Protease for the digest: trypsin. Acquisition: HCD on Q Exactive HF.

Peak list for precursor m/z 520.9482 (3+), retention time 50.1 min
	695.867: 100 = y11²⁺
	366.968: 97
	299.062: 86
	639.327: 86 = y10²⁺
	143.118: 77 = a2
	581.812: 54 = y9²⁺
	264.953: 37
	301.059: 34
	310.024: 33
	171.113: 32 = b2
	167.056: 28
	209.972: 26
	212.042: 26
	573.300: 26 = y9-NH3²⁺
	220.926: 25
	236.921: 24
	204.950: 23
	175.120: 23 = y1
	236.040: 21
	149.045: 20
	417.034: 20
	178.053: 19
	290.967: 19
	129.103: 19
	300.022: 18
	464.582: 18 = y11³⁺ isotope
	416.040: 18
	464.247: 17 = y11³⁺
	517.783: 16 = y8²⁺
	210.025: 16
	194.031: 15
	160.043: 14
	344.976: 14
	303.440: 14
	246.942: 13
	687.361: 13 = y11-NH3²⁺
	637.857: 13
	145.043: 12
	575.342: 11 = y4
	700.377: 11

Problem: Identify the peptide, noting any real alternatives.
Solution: AVIDQKECVPFRR (confidence 99%)